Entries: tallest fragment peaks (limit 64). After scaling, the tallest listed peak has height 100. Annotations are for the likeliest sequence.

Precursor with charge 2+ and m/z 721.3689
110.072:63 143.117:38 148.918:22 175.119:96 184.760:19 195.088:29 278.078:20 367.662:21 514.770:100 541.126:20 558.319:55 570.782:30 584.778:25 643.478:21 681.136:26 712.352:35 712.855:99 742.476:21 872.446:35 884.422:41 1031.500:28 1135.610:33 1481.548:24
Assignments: 175.119 is y1 +R, 558.319 is y4 +FHV, 872.446 is y7 +ANE, 514.770 is y8^2 +R, 884.422 is b8, 1031.500 is b9 +F, 584.778 is b10^2 +H, 143.117 is a2, 712.352 is parent-18^2, 712.855 is parent-17^2, 110.072 is H immonium
Call: AVQDRANEFHVR (confidence 0.99)
PTMs: none | Molecular formula: C61H96N22O19 | Mass error: +0.7 ppm | Matched intensity: 68%

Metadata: Species in the dataset: Leishmania tarentolae and Trypanosoma cruzi cruzi. The protein sample was treated with trypsin for digestion. What were the spectra measured on? Q Exactive.